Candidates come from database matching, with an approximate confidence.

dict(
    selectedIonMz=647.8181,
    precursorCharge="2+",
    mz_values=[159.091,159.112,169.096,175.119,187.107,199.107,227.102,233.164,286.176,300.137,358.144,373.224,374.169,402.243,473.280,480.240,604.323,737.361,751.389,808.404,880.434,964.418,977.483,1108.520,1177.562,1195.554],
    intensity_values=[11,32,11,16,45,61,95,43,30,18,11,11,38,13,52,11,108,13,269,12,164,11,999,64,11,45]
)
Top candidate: VSMPEFMANLR - secure, 99%
Calculated monoisotopic mass: 1293.6210 Da
Intensity explained: 94%
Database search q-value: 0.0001
Measured neutral mass: 1293.622 Da
Peptide ends: one end was not made by the enzyme
Order taken from the database: N9-L10
Fragment matches: 159.112 -> a2 | 169.096 -> b2-H2O | 175.119 -> y1 | 187.107 -> b2 | 199.107 -> internal PE-CO | 227.102 -> internal PE | 300.137 -> b3-H2O | 358.144 -> internal MPE | 374.169 -> internal PEF | 402.243 -> y3 | 473.280 -> y4 | 480.240 -> y8-H2O^2+ | 604.323 -> y5 | 751.389 -> y6 | 880.434 -> y7 | 977.483 -> y8 | 1108.520 -> y9 | 1195.554 -> y10

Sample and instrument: The sample was prepared from Homo sapiens. Conditions of this sample: strain: LS174T; material: colon epithelial cell line. For digestion, trypsin was used. Mass spectrometer: Q Exactive. Peaks come from MaxQuant's processed lists, in which most multiply charged fragments are given as 1+.